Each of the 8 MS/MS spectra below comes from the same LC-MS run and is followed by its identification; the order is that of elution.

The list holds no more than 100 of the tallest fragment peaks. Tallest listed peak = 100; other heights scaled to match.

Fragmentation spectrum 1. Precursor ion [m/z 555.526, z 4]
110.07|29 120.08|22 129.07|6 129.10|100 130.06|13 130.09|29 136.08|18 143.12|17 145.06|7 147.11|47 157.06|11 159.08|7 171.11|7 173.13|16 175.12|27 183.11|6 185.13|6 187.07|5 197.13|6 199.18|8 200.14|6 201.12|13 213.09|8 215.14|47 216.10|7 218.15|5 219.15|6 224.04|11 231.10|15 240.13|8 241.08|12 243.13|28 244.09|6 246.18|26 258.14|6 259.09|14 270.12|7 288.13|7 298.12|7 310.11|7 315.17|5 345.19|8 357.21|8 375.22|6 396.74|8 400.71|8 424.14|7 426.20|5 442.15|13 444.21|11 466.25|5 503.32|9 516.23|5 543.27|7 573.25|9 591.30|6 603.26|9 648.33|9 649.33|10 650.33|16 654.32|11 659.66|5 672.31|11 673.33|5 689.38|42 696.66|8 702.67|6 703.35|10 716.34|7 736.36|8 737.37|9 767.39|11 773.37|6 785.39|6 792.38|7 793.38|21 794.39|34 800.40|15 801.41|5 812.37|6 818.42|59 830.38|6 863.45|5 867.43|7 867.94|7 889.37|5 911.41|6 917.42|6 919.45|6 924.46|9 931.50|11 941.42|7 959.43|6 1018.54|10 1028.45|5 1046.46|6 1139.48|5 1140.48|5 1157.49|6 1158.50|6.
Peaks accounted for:
129.10,y1-H2O
818.42,y7
215.14,a2
147.11,y1
689.38,y6
130.09,y1-NH3
243.13,b2
246.18,y2
444.21,internal ENSL
767.39,y13^2
931.50,y8
1018.54,y9
703.35,y12^2
924.46,y16^2
503.32,y4
573.25,b5
345.19,y6^2
400.71,y7-H2O^2
357.21,y3-H2O
867.43,y15^2
375.22,y3
702.67,y18^3
315.17,internal NSL
466.25,y8^2
659.66,y17^3
516.23,internal KEEE
Sequences that fit:
#1 IEENSLKEEESIEGEKEVK	very strong, 99%
Chemical formula: C93H155N23O39
Bond coverage: 15 of 18
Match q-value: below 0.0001
Species: Homo sapiens
Measured neutral mass: 2218.075 Da

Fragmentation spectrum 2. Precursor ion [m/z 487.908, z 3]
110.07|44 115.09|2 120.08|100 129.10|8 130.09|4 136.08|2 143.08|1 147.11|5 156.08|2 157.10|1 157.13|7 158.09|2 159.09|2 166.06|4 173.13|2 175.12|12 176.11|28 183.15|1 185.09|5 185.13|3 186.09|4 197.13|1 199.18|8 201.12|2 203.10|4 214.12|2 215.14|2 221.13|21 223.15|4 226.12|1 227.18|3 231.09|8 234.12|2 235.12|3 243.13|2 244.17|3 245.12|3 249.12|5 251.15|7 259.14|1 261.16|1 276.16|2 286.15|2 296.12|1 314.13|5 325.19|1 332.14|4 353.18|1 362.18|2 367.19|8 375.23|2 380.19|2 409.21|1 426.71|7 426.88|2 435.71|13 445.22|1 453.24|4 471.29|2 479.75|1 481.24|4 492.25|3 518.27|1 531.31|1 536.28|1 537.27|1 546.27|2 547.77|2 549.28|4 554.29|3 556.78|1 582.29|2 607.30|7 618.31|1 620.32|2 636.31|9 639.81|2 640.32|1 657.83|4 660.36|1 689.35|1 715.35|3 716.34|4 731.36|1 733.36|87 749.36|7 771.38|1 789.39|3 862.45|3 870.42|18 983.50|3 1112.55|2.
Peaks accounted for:
120.08,F immonium
733.36,y6
110.07,H immonium
221.13,a2
870.42,y7
435.71,y7^2
175.12,y1
636.31,y5
367.19,y6^2
251.15,internal IH
426.71,y7-H2O^2
607.30,y10^2
314.13,internal TTE-H2O
249.12,b2
185.09,internal PS
332.14,internal TTE
481.24,internal TEIH
549.28,y4
657.83,y11^2
716.34,y6-NH3
223.15,internal IH-CO
715.35,y6-H2O
492.25,y8^2
983.50,y8
235.12,internal HP
380.19,internal EIH
158.09,y1-NH3
215.14,internal EI-CO
173.13,internal VT-CO
243.13,internal EI
201.12,internal VT
276.16,y2
1112.55,y9
362.18,internal EIH-H2O
547.77,y9-H2O^2
375.23,y3
157.10,internal PS-CO
731.36,precursor^2
556.78,y9^2
259.14,y2-NH3
Sequences that fit:
#1 FTTEIHPSC[+71.0371]VTR	strong, 90%
Species: Homo sapiens
Measured neutral mass: 1460.702 Da

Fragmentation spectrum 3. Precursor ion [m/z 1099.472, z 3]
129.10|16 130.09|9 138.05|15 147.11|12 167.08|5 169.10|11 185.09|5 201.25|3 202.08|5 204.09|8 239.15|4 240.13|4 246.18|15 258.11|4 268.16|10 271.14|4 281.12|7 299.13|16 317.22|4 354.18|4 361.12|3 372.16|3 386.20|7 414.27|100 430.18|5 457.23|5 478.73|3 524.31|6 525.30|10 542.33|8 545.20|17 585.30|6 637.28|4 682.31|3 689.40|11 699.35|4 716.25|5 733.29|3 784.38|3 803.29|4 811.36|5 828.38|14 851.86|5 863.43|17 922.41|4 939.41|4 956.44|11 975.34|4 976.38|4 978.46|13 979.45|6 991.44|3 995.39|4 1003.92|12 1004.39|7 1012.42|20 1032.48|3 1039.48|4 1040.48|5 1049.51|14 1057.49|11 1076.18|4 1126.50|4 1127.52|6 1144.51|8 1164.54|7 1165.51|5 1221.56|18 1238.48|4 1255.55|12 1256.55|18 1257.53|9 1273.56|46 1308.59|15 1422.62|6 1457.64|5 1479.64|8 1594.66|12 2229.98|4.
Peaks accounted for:
414.27,y4
1273.56,b11
1012.42,y19^2
1221.56,y11
1256.55,b11-NH3
545.20,internal PSNMD
863.43,y7
299.13,internal PSN
129.10,y1-H2O
1308.59,y12
246.18,y2
1049.51,y9
828.38,b7
978.46,y8
1003.92,y19-NH3^2
147.11,y1
1594.66,y15
1255.55,b11-H2O
956.44,b8
1057.49,b9
169.10,internal PA
689.40,y6
525.30,y5-NH3
268.16,internal PAV
130.09,y1-NH3
542.33,y5
1144.51,b10
1479.64,y14
386.20,b3
1164.54,y10
281.12,internal PSN-H2O
1422.62,y13
585.30,b5
811.36,b7-NH3
185.09,b3-NH3^2
202.08,internal SN
457.23,b4
1457.64,b13
1040.48,b9-NH3
851.86,b15^2
258.11,internal QE
240.13,b2-NH3
1039.48,b9-H2O
637.28,b11^2
1126.50,b10-H2O
239.15,b2-H2O
939.41,b8-NH3
699.35,b6
317.22,y3
478.73,b8^2
682.31,b6-NH3
1032.48,y9-NH3
361.12,internal NMD
Sequences that fit:
#1 KQEAQNEQTSEPSNMDGNSGDADC[+71.0371]FQPAVK	strong, 90%
Species: Homo sapiens
Measured neutral mass: 3295.394 Da

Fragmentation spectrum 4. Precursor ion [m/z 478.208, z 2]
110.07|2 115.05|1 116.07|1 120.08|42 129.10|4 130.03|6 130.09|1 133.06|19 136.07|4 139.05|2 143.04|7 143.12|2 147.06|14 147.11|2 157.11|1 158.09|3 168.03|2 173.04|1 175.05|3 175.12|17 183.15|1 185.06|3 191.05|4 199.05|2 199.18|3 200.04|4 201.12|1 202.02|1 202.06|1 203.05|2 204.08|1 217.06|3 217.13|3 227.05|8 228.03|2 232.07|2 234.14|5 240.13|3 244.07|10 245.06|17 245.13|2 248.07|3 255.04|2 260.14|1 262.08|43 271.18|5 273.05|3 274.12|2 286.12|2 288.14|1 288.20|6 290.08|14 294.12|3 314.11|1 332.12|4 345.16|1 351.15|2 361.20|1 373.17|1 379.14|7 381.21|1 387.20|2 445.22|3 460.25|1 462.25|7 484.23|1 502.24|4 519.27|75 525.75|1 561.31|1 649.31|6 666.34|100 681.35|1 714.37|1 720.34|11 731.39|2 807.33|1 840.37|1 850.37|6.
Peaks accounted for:
666.34,y5
519.27,y4
262.08,a2
120.08,F immonium
175.12,y1
290.08,b2
462.25,y3
379.14,internal C[+71.0371]FG
288.20,y2
649.31,y5-NH3
271.18,y2-NH3
502.24,y4-NH3
158.09,y1-NH3
445.22,y3-NH3
232.07,internal GC[+71.0371]
204.08,internal GC[+71.0371]-CO
260.14,internal C[+71.0371]L-CO
840.37,y6
157.11,y1-H2O
345.16,internal GC[+71.0371]L
288.14,internal C[+71.0371]L
Sequences that fit:
#1 DC[+71.0371]FGC[+71.0371]LR	strong, 90%
Species: Homo sapiens
Measured neutral mass: 954.401 Da

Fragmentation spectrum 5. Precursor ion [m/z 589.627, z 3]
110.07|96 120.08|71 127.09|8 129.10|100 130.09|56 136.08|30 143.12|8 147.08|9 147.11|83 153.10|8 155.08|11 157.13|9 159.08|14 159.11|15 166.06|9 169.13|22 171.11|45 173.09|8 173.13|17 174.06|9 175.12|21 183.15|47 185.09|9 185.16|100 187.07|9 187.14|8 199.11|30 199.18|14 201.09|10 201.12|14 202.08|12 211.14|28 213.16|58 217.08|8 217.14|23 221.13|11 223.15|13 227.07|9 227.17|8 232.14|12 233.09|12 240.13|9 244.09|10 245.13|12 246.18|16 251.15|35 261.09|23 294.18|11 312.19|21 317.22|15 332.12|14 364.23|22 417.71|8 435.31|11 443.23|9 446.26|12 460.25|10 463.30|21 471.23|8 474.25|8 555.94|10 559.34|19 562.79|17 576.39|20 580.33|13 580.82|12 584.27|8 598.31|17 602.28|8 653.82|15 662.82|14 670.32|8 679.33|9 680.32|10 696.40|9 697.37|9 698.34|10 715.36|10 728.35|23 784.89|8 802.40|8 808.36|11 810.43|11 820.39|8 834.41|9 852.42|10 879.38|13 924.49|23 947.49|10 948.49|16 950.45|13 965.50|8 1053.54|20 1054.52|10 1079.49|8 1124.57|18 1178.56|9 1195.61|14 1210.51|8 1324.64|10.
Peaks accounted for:
129.10,y1-H2O
110.07,H immonium
147.11,y1
130.09,y1-NH3
171.11,a2
199.11,b2
728.35,y13^2
924.49,y8
312.19,b3
1053.54,y9
559.34,y5
1124.57,y10
598.31,y11^2
562.79,y10^2
246.18,y2
159.11,y3^2
653.82,y12-H2O^2
317.22,y3
662.82,y12^2
1195.61,y11
332.12,internal MEA
446.26,y4
294.18,b3-H2O
1324.64,y12
555.94,y15^3
443.23,b4
696.40,y6
784.89,y14^2
Sequences that fit:
#1 TPLMEAAENNHLEAVK	very strong, 99%
Chemical formula: C75H123N21O26S
Bond coverage: 14 of 15
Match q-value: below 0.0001
Species: Homo sapiens
Measured neutral mass: 1765.859 Da

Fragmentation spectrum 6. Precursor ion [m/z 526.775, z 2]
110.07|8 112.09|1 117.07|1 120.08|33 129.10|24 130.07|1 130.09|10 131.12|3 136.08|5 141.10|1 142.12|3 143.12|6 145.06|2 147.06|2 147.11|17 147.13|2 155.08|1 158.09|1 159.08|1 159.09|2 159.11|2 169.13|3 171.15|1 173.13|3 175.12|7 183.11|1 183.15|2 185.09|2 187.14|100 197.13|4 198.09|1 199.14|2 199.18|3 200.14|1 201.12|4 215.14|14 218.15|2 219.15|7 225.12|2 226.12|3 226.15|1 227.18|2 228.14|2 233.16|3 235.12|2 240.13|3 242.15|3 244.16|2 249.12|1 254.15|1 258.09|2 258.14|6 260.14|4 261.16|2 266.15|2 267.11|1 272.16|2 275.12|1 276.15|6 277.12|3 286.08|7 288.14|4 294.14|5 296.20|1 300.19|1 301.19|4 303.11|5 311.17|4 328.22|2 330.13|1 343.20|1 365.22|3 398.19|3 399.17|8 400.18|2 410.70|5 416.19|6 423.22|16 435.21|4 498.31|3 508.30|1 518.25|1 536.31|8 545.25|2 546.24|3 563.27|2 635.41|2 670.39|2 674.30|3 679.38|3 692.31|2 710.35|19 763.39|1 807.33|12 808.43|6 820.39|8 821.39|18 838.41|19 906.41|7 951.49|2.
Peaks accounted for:
187.14,a2
120.08,F immonium
129.10,y1-H2O
838.41,y6
710.35,y5
821.39,y6-NH3
147.11,y1
423.22,y3
215.14,b2
130.09,y1-NH3
536.31,y4
820.39,y6-H2O
258.14,y2-H2O
416.19,internal LQC[+71.0371]
276.15,y2
410.70,y6-H2O^2
303.11,internal QC[+71.0371]
288.14,internal C[+71.0371]L
260.14,y4-NH3^2
197.13,b2-H2O
435.21,internal C[+71.0371]LF
242.15,internal LQ
277.12,internal FE
233.16,internal LF-CO
951.49,y7
261.16,internal LF
275.12,internal QC[+71.0371]-CO
249.12,internal FE-CO
343.20,b3
Sequences that fit:
#1 TLQC[+71.0371]LFEK	strong, 90%
Species: Homo sapiens
Measured neutral mass: 1051.535 Da

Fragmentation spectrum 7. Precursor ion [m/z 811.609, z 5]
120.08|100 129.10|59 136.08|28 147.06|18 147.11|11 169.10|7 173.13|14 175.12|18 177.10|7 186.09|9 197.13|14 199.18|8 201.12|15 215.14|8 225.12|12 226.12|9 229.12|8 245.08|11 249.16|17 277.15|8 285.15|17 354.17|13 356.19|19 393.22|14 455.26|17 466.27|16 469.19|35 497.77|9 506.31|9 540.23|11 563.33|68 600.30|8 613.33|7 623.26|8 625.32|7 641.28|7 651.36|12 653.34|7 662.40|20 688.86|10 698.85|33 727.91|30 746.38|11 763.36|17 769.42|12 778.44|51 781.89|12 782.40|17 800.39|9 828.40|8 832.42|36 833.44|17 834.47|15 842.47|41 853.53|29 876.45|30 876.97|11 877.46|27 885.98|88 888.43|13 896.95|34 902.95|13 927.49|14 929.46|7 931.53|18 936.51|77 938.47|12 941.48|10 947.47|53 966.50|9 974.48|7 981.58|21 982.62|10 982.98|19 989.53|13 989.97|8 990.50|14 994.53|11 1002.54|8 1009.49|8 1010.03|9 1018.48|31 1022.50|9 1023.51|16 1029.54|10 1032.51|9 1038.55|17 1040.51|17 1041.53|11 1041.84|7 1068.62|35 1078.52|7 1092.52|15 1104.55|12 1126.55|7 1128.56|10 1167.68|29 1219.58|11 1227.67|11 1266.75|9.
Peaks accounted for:
120.08,F immonium
885.98,y17^2
936.51,y18^2
563.33,y5
778.44,y15^2
842.47,y16^2
1018.48,b18^2
876.45,b7
727.91,y14^2
136.08,Y immonium
877.46,y17-NH3^2
662.40,y6
175.12,y1
931.53,y9
249.16,a2
763.36,b6
1038.55,y20^2
466.27,y9^2
201.12,internal TV
197.13,internal TL-H2O
927.49,y18-H2O^2
393.22,y3
173.13,internal TV-CO
902.95,b16^2
989.53,b8
769.42,y15-H2O^2
1104.55,b9
1227.67,y12
1219.58,b10
876.97,y17-H2O^2
1029.54,y20-H2O^2
226.12,internal PQ
1022.50,y29^3
506.31,y4
215.14,internal TL
989.97,b17^2
277.15,b2
229.12,internal LD
169.10,internal AP
1041.84,b28^3
Sequences that fit:
#1 LYKDDQLLDDGKTLGEC[+71.0371]GFTSQTARPQAPATVGLAFR	strong, 90%
Species: Homo sapiens
Measured neutral mass: 4053.009 Da

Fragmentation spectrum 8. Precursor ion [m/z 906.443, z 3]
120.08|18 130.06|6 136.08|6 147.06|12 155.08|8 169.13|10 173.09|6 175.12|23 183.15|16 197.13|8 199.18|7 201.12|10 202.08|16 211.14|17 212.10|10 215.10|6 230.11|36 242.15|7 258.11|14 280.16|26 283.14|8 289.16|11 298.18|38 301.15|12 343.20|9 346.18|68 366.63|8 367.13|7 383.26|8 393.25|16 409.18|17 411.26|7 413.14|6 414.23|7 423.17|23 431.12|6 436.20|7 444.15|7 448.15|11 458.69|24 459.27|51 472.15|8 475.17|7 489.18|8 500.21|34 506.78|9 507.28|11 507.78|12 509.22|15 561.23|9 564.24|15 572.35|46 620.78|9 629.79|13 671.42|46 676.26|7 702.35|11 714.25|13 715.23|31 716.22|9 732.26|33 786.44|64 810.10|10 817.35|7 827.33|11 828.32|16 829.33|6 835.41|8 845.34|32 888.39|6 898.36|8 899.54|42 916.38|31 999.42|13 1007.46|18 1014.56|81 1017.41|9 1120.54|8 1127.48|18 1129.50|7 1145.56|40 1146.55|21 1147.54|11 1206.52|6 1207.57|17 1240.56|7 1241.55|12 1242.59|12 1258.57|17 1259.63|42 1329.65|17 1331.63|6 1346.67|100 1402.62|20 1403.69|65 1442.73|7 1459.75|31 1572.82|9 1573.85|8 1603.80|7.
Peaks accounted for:
1346.67,y13
1014.56,y10
346.18,y4
786.44,y8
459.27,y5
671.42,y7
572.35,y6
1259.63,y12
230.11,a2
732.26,b6
845.34,b7
1459.75,y14
916.38,b8
715.23,b6-NH3
175.12,y1
1127.48,b10-H2O
1329.65,y13-NH3
1258.57,b11
202.08,internal SN
828.32,b7-NH3
258.11,b2
999.42,b9-H2O
714.25,b6-H2O
301.15,internal ATQ
507.78,y10^2
1241.55,b11-NH3
448.15,internal SNMD
289.16,y3
827.33,b7-H2O
201.12,internal IS
343.20,internal TQL
383.26,internal VILG
489.18,b4
472.15,b4-NH3
155.08,internal AT-H2O
283.14,internal ATQ-H2O
1442.73,y14-NH3
1240.56,b11-H2O
817.35,a7
414.23,internal IATQ
242.15,internal QL
888.39,a8
215.10,internal DV
173.09,internal AT
Sequences that fit:
#1 QEGC[+71.0371]QDIATQLISNMDIDVILGGGR	strong, 90%
Measured neutral mass: 2716.307 Da

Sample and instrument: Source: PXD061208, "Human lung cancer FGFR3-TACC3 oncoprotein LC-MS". Sample: Homo sapiens. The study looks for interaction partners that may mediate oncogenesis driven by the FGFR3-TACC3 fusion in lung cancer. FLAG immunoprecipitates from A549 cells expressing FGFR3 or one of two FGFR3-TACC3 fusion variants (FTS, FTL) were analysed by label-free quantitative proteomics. Recorded for this sample: strain: A549; material: cell lysate immunoprecipitate; genotype: FGFR3 overexpression; extract: anti-FLAG immunoprecipitation. The sample was digested using trypsin. Instrument: Orbitrap Exploris 480; fragmentation: HCD.